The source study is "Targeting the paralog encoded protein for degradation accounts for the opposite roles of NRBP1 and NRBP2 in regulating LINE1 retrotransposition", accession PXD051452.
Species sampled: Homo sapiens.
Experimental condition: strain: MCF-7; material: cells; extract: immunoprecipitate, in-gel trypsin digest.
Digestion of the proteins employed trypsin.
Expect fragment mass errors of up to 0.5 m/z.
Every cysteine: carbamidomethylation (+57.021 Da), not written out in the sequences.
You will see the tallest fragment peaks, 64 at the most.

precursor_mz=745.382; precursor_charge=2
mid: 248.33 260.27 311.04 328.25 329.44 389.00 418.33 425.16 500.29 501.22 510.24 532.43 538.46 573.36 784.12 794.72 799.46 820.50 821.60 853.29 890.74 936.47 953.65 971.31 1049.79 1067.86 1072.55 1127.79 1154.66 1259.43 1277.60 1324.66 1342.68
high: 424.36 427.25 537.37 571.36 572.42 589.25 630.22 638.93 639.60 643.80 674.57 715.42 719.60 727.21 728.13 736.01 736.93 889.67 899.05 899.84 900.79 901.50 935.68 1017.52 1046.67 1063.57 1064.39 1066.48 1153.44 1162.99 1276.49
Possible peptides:
#1 NVNVQNFHISW(+3.99)K (good)
Calculated monoisotopic mass: 1488.7474 Da; Share of listed intensity explained: 35%; Bond coverage: 8 of 11; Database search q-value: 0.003; From protein: Alpha-actinin-4 (ACTN4, O43707); Organism: Homo sapiens; Precursor neutral mass: 1488.749 Da
Explained peaks:
- 311.04: b3-NH3
- 328.25: b3
- 424.36: y3
- 425.16: y3 isotope
- 427.25: b4
- 532.43: y8 2+
- 537.37: y4
- 638.93: y10 2+
- 674.57: y5
- 799.46: b7-NH3
- 935.68: y7
- 953.65: b8
- 1063.57: y8
- 1064.39: y8 isotope
- 1066.48: b9
- 1153.44: b10
- 1276.49: y10
- 1277.60: y10 isotope